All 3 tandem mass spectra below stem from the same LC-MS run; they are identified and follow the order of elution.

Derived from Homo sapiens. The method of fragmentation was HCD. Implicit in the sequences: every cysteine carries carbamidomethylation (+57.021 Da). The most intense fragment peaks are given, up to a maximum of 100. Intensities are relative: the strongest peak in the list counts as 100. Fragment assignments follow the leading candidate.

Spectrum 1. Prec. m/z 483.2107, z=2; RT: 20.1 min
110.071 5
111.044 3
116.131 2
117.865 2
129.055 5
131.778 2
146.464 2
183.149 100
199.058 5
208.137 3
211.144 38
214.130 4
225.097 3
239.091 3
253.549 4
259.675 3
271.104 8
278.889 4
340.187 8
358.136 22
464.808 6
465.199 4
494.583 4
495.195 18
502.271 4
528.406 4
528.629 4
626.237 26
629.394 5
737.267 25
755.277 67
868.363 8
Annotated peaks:
- 271.104: y2
- 358.136: y3
- 495.195: y4
- 626.237: y5
- 755.277: y6
- 868.363: y7
- 211.144: b2
- 340.187: b3
- 737.267: y6-H2O
- 183.149: a2
- 225.097: int(HS)
- 110.071: imm(H)
Candidates: {"PIEMHSHD": 0.99}
Mass error: -0.4 ppm
Protein's organism: Homo sapiens

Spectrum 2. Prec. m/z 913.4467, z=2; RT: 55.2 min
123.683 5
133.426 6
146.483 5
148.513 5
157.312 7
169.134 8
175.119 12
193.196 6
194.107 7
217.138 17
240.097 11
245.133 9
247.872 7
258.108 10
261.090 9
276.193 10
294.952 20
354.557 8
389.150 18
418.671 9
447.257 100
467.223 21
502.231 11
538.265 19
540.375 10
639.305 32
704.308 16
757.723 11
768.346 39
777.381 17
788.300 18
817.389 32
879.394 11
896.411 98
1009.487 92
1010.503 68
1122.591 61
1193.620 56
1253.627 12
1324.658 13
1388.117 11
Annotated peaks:
- 175.119: y1
- 467.223: y3
- 538.265: y4
- 639.305: y5
- 768.346: y6
- 896.411: y7
- 1009.487: y8
- 1122.591: y9
- 1193.620: y10
- 1324.658: y11
- 245.133: b2
- 502.231: b4
- 704.308: b6
- 817.389: b7
- 879.394: y7-NH3
- 217.138: a2
- 240.097: int(EQ-H2O)
- 258.108: int(EQ)
- 261.090: int(ME)
- 389.150: int(MEQ)
Candidates: {"IMEQMALLQETAYER": 0.99}
Mass error: +2.1 ppm
Protein's organism: Homo sapiens

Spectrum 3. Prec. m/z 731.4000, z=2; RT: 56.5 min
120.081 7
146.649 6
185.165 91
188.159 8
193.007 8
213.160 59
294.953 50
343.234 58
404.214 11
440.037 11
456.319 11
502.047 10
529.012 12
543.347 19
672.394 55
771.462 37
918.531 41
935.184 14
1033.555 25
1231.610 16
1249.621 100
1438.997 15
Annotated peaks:
- 343.234: y3
- 456.319: y4
- 543.347: y5
- 672.394: y6
- 771.462: y7
- 918.531: y8
- 1033.555: y9
- 1249.621: y11
- 213.160: b2
- 1231.610: y11-H2O
- 185.165: a2
- 120.081: imm(F)
Candidates: {"VLDTDFVESLPVK": 0.90}
Mass error: +6.3 ppm
Protein's organism: Homo sapiens